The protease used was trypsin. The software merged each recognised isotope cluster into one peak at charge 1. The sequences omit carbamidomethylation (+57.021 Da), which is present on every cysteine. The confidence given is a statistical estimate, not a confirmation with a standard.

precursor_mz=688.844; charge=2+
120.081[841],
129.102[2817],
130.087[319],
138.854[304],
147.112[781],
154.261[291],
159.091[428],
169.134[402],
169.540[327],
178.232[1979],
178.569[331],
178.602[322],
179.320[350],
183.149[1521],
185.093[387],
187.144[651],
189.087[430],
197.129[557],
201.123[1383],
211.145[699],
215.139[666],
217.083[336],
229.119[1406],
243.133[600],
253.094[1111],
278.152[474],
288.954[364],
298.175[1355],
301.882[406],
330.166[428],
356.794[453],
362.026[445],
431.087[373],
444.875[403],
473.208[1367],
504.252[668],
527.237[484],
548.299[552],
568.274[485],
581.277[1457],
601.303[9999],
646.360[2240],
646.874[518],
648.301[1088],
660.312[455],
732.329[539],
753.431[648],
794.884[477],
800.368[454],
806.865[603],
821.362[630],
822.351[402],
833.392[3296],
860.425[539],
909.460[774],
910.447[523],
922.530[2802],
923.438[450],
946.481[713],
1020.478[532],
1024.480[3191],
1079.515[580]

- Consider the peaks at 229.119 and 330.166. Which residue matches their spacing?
  Delta = 101.047; match: threonine (T) (residue mass 101.048).

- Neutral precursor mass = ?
  1375.673 Da, obtained as 2 × (m/z − 1.00728).

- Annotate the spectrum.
  147.11  y1
278.15  y2
504.25  y4
601.30  y5
732.33  y6
833.39  y7
946.48  y8
229.12  b2
330.17  b3
129.10  y1-H2O
130.09  y1-NH3
201.12  a2

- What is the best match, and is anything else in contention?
  LDTTLTMPPEMK
Assignment confidence: high, 99%
Other possibilities: none